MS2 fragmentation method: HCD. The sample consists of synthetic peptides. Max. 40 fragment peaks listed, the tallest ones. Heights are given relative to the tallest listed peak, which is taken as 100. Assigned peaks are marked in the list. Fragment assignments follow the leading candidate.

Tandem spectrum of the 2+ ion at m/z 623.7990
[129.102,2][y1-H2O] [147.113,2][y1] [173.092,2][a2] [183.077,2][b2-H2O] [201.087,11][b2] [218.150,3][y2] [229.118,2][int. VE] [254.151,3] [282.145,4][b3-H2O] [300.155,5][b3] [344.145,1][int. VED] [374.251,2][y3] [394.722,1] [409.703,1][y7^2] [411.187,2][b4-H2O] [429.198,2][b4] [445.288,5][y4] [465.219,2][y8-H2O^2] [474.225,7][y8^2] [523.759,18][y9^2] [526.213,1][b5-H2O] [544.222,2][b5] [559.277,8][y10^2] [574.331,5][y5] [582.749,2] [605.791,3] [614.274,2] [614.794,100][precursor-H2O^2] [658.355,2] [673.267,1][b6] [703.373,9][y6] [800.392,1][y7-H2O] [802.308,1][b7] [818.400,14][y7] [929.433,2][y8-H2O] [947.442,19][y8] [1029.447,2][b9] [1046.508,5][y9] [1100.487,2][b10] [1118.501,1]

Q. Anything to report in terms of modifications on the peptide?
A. No, there is none to report.

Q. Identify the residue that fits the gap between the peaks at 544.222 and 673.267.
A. Gap of 129.045 observed, consistent with residue mass 129.043 for glutamate (E).

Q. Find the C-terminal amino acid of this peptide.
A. Lysine, written K.

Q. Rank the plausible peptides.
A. EAVEDEEARAK
Confidence in the match: high, 99%

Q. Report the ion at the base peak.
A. Identity of m/z 614.794: precursor-H2O^2 - the whole peptide after loss of water.

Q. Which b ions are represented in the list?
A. b2, b3, b4, b5, b6, b7, b9 and b10.

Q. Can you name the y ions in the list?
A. y1, y2, y3, y4, y5, y6, y7, y8, y9 and y10.